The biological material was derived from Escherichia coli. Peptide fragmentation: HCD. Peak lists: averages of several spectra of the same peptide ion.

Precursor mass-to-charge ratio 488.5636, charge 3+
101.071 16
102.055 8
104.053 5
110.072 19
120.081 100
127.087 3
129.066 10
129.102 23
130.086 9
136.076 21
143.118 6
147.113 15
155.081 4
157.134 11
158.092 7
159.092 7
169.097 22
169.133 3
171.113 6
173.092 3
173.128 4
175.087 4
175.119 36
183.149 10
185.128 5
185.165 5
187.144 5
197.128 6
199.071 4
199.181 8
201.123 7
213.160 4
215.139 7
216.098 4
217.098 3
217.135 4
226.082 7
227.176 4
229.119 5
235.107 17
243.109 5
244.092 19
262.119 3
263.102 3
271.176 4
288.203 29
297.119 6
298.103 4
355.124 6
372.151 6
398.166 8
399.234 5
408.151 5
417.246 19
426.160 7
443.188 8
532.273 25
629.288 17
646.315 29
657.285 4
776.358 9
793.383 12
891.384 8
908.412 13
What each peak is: 175.119 is y1+ +R, 288.203 is y2+ +L, 417.246 is y3+ +E, 532.273 is y4+ +D, 646.315 is y5+ +N, 793.383 is y6+ +F, 908.412 is y7+ +D, 129.066 is b2+ +GA, 243.109 is b3+ +N, 372.151 is b4+ +E, 443.188 is b5+ +A, 158.092 is y1-NH3+, 271.176 is y2-NH3+, 399.234 is y3-H2O+, 629.288 is y5-NH3+, 776.358 is y6-NH3+, 891.384 is y7-NH3+, 226.082 is b3-NH3+, 355.124 is b4-NH3+, 426.160 is b5-NH3+, 101.071 is a2+, 157.134 is int AI-CO, 185.128 is int AI, 201.123 is int ID-CO, 216.098 is int NE-CO, 229.119 is int ID, 235.107 is int DF-CO, 244.092 is int NE, 262.119 is int FN, 263.102 is int DF, 102.055 is immonium E, 120.081 is immonium F
Sequence: GANEAIDFNDELR
Match confidence: 0.99
Modified residues: none | Organism: Escherichia coli